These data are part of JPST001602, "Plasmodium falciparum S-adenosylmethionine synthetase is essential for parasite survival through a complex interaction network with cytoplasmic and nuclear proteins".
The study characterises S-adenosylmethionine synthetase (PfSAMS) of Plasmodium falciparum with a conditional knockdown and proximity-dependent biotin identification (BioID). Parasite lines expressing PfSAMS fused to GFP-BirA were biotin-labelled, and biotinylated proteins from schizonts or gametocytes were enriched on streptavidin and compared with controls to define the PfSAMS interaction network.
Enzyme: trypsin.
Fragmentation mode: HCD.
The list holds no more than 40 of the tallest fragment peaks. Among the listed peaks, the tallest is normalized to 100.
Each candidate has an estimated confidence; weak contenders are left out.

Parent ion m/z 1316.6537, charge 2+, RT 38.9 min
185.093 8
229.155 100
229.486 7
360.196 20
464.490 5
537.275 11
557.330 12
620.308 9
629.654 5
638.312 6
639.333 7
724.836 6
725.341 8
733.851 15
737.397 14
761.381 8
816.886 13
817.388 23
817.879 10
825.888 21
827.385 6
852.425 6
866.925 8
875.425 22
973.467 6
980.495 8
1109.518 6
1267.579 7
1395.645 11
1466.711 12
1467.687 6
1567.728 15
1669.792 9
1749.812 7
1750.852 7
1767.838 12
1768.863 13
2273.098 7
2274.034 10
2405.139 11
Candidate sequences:
1. HQGTITVNEEGTQATTVTTVGFMPL, probability 90%
Modified residues: none
Chemical formula: C113H182N30O40S
Theoretical neutral mass: 2631.2850 Da
Precursor error: +3.0 ppm
Explained intensity: 64%
Cleavages seen: 11 of 24
Order taken from the database: H1-I5, T6-V7, N8-E9, G11-T12, T16-V17, T18-F22, P24-L25
Assigned peaks: [(229.155, "y_2"), (360.196, "y_3"), (537.275, "b_5"), (620.308, "b_6-18"), (724.836, "b_14-18^2"), (725.341, "b_14-17^2"), (733.851, "b_14^2"), (737.397, "b_7"), (825.888, "b_16-18^2"), (875.425, "b_17-18^2"), (980.495, "b_9"), (1109.518, "b_10"), (1267.579, "b_12"), (1395.645, "b_13"), (1466.711, "b_14"), (1567.728, "b_15"), (1749.812, "b_17-18"), (1750.852, "b_17-17"), (1767.838, "b_17"), (2273.098, "b_22")]